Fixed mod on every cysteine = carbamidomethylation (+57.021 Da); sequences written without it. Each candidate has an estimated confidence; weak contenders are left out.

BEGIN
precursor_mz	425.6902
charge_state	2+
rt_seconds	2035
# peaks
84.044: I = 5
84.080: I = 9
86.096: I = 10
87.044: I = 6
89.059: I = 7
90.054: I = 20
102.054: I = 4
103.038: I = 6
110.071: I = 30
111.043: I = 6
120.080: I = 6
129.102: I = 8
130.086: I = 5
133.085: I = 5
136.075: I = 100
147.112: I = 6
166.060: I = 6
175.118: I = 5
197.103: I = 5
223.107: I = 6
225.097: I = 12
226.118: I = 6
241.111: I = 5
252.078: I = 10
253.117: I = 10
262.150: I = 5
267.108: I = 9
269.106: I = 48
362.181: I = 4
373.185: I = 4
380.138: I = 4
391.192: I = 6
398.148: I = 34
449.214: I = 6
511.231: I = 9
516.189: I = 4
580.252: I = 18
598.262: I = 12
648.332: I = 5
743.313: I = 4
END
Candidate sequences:
* MHELSYA: 98%
Mods: none | Share of listed intensity explained: 68% | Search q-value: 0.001 | Taxon: Methanococcus maripaludis | Neutral mass: 849.366 Da | Residues the ladder does not order: M1-H2
What each peak is:
90.054,y1
253.117,y2
269.106,b2
398.148,b3
511.231,b4
598.262,b5
380.138,b3-18
580.252,b5-18
743.313,b6-18
241.111,a2
267.108,int. HE
84.044,immonium E-18
86.096,immonium L/I
102.054,immonium E
110.071,immonium H
136.075,immonium Y

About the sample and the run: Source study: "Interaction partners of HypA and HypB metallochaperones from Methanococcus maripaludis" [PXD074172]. Origin (species): Methanococcus maripaludis. Recorded for this sample: material: Strep-Tactin affinity-purified protein complexes. Digestion of the proteins employed trypsin. These spectra were measured on Orbitrap Fusion Lumos.